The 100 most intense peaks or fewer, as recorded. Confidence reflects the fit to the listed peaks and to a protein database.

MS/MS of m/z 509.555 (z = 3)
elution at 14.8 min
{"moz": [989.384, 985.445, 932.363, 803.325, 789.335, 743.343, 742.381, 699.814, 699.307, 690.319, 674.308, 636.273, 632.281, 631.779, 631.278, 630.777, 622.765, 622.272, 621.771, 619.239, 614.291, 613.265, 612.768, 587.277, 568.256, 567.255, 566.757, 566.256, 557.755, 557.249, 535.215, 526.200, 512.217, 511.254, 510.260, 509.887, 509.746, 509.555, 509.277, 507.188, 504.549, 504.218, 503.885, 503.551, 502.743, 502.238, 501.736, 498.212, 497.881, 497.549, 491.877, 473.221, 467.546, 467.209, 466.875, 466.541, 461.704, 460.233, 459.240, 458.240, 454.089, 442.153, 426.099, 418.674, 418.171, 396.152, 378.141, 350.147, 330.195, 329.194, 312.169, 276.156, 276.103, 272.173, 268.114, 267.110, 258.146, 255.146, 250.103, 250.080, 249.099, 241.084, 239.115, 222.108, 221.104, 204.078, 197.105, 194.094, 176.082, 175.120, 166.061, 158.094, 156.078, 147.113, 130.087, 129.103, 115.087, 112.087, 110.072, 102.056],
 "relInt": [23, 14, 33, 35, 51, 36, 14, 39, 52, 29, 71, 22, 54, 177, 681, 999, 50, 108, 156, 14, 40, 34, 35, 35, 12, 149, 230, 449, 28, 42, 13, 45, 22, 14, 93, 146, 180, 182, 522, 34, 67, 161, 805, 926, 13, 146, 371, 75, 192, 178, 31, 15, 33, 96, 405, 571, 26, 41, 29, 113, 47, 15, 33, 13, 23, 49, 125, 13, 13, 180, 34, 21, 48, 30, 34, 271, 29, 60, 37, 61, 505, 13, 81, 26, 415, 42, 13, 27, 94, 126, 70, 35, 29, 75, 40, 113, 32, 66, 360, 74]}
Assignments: 102.056 [a1], 110.072 [imm(H)], 112.087 [imm(R-NH3)], 158.094 [y1-NH3], 175.120 [y1], 239.115 [a2], 249.099 [b2-H2O], 250.103 [b2-H2O 13C], 255.146 [y2-NH3], 267.110 [b2], 268.114 [b2 13C], 272.173 [y2], 312.169 [y3-NH3], 329.194 [y3], 330.195 [y3 13C], 378.141 [b3-H2O], 396.152 [b3], 418.171 [b7-H2O^2+], 418.674 [b7-H2O^2+ 13C], 458.240 [y4], 459.240 [y4 13C], 466.541 [y12^3+], 466.875 [y12^3+ 13C], 467.209 [y12^3+ 13C2], 467.546 [y12^3+ 13C3], 473.221 [y8^2+], 501.736 [y9^2+], 502.238 [y9^2+ 13C], 502.743 [y9^2+ 13C2], 503.551 [prec-H2O^3+], 503.885 [prec-H2O^3+ 13C], 504.218 [prec-H2O^3+ 13C2], 504.549 [prec-H2O^3+ 13C3], 507.188 [b4-H2O], 509.555 [prec^3+], 509.887 [prec^3+ 13C], 535.215 [b9^2+], 557.249 [y10-H2O^2+], 557.755 [y10-H2O^2+ 13C], 566.256 [y10^2+], 566.757 [y10^2+ 13C], 567.255 [y10^2+ 13C2], 587.277 [y5], 619.239 [b11-H2O^2+], 621.771 [y11-H2O^2+], 622.272 [y11-H2O^2+ 13C], 630.777 [y11^2+], 631.278 [y11^2+ 13C], 631.779 [y11^2+ 13C2], 632.281 [y11^2+ 13C3], 674.308 [y6], 699.307 [y12^2+], 699.814 [y12^2+ 13C], 789.335 [y7], 985.445 [y9-NH3]
Suggested sequence: EHEEGRDSEEGPR (prob. 99%)
Modified residues: none; Molecular formula: C59H91N21O27; Cleavages seen: 12 of 12; Species: Homo sapiens

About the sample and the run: Taxonomy: Homo sapiens. The sample: material: cell line; strain: IGROV1. Enzymatic digestion was performed using trypsin. Fragmentation used: HCD.